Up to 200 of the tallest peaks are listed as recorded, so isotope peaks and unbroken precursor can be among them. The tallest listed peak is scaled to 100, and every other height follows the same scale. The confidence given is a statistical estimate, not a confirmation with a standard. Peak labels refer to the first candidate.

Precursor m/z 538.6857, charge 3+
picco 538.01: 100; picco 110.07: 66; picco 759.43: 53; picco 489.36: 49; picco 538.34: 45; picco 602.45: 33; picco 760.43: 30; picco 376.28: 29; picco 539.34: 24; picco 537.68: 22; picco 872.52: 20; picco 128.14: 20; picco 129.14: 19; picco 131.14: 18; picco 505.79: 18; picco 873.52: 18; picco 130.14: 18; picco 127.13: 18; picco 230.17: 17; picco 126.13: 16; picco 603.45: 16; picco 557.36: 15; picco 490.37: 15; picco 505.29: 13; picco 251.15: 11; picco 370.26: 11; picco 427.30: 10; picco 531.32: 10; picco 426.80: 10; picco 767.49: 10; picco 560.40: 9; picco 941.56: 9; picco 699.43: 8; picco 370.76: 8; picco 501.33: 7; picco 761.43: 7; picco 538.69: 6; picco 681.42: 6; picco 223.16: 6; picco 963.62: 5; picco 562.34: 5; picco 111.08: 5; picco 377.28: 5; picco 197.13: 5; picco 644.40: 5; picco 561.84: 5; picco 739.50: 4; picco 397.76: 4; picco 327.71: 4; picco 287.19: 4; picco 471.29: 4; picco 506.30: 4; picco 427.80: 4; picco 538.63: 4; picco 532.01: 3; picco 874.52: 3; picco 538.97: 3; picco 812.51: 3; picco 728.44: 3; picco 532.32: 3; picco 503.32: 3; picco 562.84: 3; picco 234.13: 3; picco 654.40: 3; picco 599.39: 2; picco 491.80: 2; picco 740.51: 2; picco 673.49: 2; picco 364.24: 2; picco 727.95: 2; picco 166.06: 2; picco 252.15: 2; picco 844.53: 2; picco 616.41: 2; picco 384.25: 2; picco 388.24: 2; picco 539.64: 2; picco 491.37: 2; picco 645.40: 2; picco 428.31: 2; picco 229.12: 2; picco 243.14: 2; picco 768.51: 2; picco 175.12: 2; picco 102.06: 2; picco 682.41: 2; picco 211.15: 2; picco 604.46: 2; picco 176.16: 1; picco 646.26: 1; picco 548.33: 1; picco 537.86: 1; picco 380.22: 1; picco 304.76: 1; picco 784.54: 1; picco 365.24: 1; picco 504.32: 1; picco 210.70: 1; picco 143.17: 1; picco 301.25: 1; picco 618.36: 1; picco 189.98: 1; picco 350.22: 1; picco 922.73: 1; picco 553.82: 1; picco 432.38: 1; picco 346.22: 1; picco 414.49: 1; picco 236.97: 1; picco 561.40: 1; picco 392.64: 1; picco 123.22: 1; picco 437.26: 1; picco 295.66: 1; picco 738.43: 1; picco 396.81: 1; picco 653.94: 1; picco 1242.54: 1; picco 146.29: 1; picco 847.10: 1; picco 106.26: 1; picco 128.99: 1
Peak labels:
376.28 y1
489.36 y2
560.40 y3
673.49 y4
388.24 b2
501.33 b3
699.43 b5
812.51 b6
941.56 b7
681.42 b5-H2O
538.69 precursor^3
102.06 immonium E
230.17 tag ion
126.13 tag reporter
127.13 tag reporter
128.14 tag reporter
129.14 tag reporter
130.14 tag reporter
131.14 tag reporter
377.28 y1 M+1
490.37 y2 M+1
491.37 y2 M+2
561.40 y3 M+1
Possible peptides:
* [+229.1629]-ASLPTIEIALK[+229.1629] - 0.70
* [+229.1629]-ASLPTIELALK[+229.1629] - 0.25
Measured neutral mass: 1613.035 Da

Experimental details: The peptides come from proteins digested with trypsin. Method used for fragmentation: HCD.